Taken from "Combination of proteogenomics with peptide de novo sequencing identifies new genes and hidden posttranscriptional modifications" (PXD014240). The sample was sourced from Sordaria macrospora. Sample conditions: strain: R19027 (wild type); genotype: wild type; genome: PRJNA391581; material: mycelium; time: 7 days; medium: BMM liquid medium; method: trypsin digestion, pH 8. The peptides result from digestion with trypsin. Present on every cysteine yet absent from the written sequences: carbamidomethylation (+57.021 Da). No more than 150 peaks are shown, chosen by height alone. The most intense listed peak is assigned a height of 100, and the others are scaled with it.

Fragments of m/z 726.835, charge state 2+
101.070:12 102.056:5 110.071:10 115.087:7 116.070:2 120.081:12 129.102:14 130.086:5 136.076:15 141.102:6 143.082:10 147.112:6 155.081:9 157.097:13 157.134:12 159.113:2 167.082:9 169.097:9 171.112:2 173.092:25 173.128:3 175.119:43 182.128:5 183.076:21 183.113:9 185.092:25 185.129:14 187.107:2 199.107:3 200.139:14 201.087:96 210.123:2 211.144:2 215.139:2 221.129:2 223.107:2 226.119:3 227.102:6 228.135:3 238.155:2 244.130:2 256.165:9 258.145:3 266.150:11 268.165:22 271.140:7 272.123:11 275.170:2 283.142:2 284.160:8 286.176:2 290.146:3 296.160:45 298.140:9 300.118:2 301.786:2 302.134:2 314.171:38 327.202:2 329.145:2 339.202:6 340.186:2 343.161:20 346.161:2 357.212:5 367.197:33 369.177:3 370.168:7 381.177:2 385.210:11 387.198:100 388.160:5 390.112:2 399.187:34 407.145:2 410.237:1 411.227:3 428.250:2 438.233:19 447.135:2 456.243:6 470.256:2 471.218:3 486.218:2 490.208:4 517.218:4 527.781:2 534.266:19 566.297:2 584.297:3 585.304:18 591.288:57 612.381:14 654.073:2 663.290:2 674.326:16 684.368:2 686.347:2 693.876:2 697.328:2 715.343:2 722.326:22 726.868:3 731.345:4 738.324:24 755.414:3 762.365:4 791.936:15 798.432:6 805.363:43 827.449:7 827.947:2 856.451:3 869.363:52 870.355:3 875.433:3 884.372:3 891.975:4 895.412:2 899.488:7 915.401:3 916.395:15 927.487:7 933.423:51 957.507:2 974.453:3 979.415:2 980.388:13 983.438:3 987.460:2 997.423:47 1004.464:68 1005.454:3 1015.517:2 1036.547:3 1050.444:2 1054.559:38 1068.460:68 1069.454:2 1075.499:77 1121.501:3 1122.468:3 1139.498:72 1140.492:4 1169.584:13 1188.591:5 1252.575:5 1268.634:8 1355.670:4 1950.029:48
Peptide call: EAIAAQM[+15.9949]MGFPDR [60%]; or EAIAAQMM[+15.9949]GFPDR [35%]
The site of the modification is ambiguous.
From protein: Cyanate hydratase (cyn1, A0A8S9A359)
Residues: 77-89
Protein's organism: Sordaria macrospora
Peaks accounted for (top candidate): 101.070 = Imm-Q, 102.056 = a1, 115.087 = internal AA-CO, 120.081 = Imm-F, 143.082 = internal AA, 157.134 = internal AI-CO, 173.092 = a2, 175.119 = y1, 183.076 = b2-H2O, 185.129 = internal AI, 201.087 = b2, 256.165 = internal AIA, 271.140 = internal AAQ, 286.176 = a3, 290.146 = y2, 296.160 = b3-H2O, 314.171 = b3, 327.202 = internal AIAA, 357.212 = a4, 367.197 = b4-H2O, 370.168 = y3-NH3, 385.210 = b4, 387.198 = y3, 407.145 = internal QM[+15.9949]M, 428.250 = a5, 438.233 = b5-H2O, 456.243 = b5, 490.208 = y8-H2O^2+, 534.266 = y4, 566.297 = b6-H2O, 591.288 = y5, 722.326 = y6, 731.345 = b7, 805.363 = y7-CH4SO, 869.363 = y7, 933.423 = y8-CH4SO, 979.415 = y8-H2O, 980.388 = y8-NH3, 997.423 = y8, 1004.464 = y9-CH4SO, 1050.444 = y9-H2O, 1068.460 = y9, 1069.454 = y9 M+1, 1075.499 = y10-CH4SO, 1122.468 = y10-NH3, 1139.498 = y10, 1140.492 = y10 M+1, 1252.575 = y11